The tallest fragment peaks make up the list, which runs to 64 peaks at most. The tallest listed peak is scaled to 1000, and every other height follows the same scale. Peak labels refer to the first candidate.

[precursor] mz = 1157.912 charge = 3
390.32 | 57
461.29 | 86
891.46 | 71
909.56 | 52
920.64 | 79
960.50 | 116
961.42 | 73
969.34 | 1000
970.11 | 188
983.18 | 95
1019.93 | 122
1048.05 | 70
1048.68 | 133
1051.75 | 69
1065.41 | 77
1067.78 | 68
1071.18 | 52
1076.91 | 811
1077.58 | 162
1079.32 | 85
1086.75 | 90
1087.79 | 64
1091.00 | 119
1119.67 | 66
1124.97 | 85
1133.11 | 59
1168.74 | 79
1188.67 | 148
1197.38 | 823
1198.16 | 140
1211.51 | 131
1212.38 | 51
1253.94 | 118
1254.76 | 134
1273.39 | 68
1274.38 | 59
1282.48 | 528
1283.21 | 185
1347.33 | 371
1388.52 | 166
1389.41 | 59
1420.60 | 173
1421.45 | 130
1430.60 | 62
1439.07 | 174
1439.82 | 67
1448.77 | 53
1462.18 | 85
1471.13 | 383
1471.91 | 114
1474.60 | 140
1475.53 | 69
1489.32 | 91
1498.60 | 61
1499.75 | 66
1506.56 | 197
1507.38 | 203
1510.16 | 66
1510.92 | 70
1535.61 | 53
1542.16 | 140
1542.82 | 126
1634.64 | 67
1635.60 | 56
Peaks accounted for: 1086.75 y10 | 1254.76 y12 +PA | 920.64 y17^2 | 969.34 y18^2 +P | 1019.93 y19^2 +T | 1048.05 y20^2 +G | 1076.91 y21^2 +G | 1133.11 y22^2 +I | 1168.74 y23^2 +A | 1197.38 y24^2 +G | 1253.94 y25^2 +I | 1282.48 y26^2 +G | 1420.60 y28^2 +M(+15.99)E | 1471.13 y29^2 +T | 1506.56 y30^2 +A | 1542.16 y31^2 +A | 1071.18 y32^3 +Q | 1634.64 y33^2 +G | 390.32 b3 +(+57.02)-FGQ | 461.29 b4 +A | 909.56 b8 | 1079.32 b10 +GI | 1535.61 b16 | 1067.78 y21-H2O^2 | 1273.39 y26-H2O^2 | 891.46 b8-H2O | 960.50 y18-NH3^2 or y18-H2O^2 | 1462.18 y29-NH3^2 or y29-H2O^2 | 1087.79 y10+i
Suggested sequence: (+57.02)-FGQAATM(+15.99)EGIGAIGGTPPAFNRPAPGAEFAPNKR
ID confidence: 65%

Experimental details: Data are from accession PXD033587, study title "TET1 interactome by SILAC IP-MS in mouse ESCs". The specimen is from Mus musculus. Sample details: material: embryonic stem cells; silac mix: empty vector IP (light) vs Tet1 FLAG IP (heavy). Peptides were generated by digestion with trypsin. Fragmentation was carried out by CID, with LTQ Orbitrap Velos as the instrument. Fragment m/z values are accurate only to about 0.5.